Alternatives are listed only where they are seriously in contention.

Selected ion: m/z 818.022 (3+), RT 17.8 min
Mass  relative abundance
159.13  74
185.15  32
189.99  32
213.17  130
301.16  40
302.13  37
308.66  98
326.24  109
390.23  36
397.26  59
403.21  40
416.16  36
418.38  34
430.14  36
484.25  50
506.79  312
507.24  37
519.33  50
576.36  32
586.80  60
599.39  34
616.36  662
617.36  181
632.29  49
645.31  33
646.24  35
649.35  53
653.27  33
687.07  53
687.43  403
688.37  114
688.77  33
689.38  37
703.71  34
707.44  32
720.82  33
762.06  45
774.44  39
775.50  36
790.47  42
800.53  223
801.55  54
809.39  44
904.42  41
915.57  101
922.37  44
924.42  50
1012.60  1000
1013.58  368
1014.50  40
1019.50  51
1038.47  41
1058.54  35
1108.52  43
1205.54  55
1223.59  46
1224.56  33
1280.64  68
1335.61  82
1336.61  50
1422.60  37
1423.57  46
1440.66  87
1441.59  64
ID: ESWNKYNDADGC[+57.0215]PDIAPEQSR 99%
Mods: carbamidomethylation on C12 | Theoretical neutral mass: 2451.0397 Da | Backbone bonds with an ion: 13 of 20 | Protein's organism: Nitrosopumilus maritimus | Observed mass: 2451.044 Da
Annotated peaks: 159.13 -> immonium W | 308.66 -> y5++ | 390.23 -> y3+ | 403.21 -> b3+ | 506.79 -> y9++ | 519.33 -> y4+ | 586.80 -> y10++ | 599.39 -> y5-NH3+ | 616.36 -> y5+ | 617.36 -> y5+ isotope | 645.31 -> b5+ | 687.43 -> y6+ | 688.37 -> y6+ isotope | 720.82 -> b12++ | 790.47 -> b6-H2O+ | 800.53 -> y7+ | 801.55 -> y7+ isotope | 915.57 -> y8+ | 922.37 -> b7+ | 1012.60 -> y9+ | 1013.58 -> y9+ isotope | 1019.50 -> b8-H2O+ | 1108.52 -> b9+ | 1205.54 -> b10-H2O+ | 1223.59 -> b10+ | 1224.56 -> b10+ isotope | 1280.64 -> b11+ | 1422.60 -> b12-H2O+ | 1423.57 -> b12-NH3+ | 1440.66 -> b12+ | 1441.59 -> b12+ isotope

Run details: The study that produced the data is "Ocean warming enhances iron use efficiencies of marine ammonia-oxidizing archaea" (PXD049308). This one is from Nitrosopumilus maritimus SCM1. Proteolytic enzyme: trypsin. The measurements were made on Orbitrap Fusion. Fragment masses are of low resolution, good to about 0.5 m/z.